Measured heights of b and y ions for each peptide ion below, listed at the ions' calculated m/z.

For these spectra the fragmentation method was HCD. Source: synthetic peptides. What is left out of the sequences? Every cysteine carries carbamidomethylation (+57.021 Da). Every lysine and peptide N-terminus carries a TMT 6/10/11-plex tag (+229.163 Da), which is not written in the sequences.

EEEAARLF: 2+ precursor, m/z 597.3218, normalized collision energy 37
166.086 -- 160 y1
279.170 -- 150 y2
359.213 -- 230 b1
435.271 -- 50 y3
458.240 -- 960 b6²⁺
488.255 -- 300 b2
506.309 -- 50 y4
514.782 -- 110 b7²⁺
577.346 -- 390 y5
617.298 -- 760 b3
688.335 -- 1000 b4
706.388 -- 320 y6
759.372 -- 580 b5
835.431 -- 460 y7

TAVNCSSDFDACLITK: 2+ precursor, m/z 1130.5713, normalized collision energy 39
331.218 -- 500 b1
376.276 -- 630 y1
402.255 -- 1000 b2
477.323 -- 840 y2
501.323 -- 630 b3
590.407 -- 380 y3
615.366 -- 370 b4
703.492 -- 230 y4
775.397 -- 150 b5
862.429 -- 110 b6
863.522 -- 180 y5
934.559 -- 390 y6
949.461 -- 110 b7
1049.586 -- 110 y7
1064.488 -- 370 b8
1196.655 -- 220 y8
1326.583 -- 330 b10
1397.620 -- 110 b11
1398.714 -- 70 y10

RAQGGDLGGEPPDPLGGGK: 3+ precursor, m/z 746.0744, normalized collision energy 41
193.639 -- 10 b1²⁺
293.187 -- 10 b3²⁺
321.698 -- 10 b4²⁺
350.209 -- 20 b5²⁺
376.276 -- 140 y1
379.242 -- 60 y6²⁺
386.271 -- 130 b1
407.722 -- 730 b6²⁺
433.297 -- 150 y2
457.308 -- 70 b2
464.264 -- 50 b7²⁺
490.319 -- 260 y3
492.775 -- 180 b8²⁺
521.286 -- 110 b9²⁺
533.808 -- 40 y9²⁺
547.340 -- 1000 y4
585.367 -- 30 b3
585.807 -- 60 b10²⁺
634.333 -- 40 b11²⁺
642.388 -- 20 b4
660.424 -- 320 y5
699.410 -- 60 b5
757.477 -- 560 y6
814.437 -- 530 b6
872.504 -- 50 y7
927.521 -- 30 b7
969.557 -- 50 y8
984.542 -- 60 b8
1041.564 -- 120 b9
1170.606 -- 120 b10
1479.739 -- 20 b13

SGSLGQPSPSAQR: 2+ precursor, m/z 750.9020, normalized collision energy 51
175.119 -- 640 y1
303.178 -- 80 y2
317.202 -- 300 b1
323.169 -- 20 y6²⁺
374.224 -- 370 b2
461.256 -- 1000 b3
558.299 -- 150 y5
574.340 -- 430 b4
631.361 -- 510 b5
645.331 -- 30 y6
742.384 -- 130 y7
759.420 -- 340 b6
927.464 -- 30 y9
943.505 -- 10 b8
1040.548 -- 10 y10

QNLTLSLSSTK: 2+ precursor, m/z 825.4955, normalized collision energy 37
358.229 -- 870 b1
376.276 -- 660 y1
472.272 -- 1000 b2
477.323 -- 370 y2
564.355 -- 450 y3
585.356 -- 720 b3
651.387 -- 760 y4
686.403 -- 880 b4
764.472 -- 380 y5
799.488 -- 540 b5
851.504 -- 820 y6
886.520 -- 550 b6
964.588 -- 440 y7
999.604 -- 190 b7
1065.635 -- 470 y8
1086.636 -- 180 b8
1173.668 -- 70 b9
1178.719 -- 150 y9
1274.715 -- 70 b10
1292.762 -- 300 y10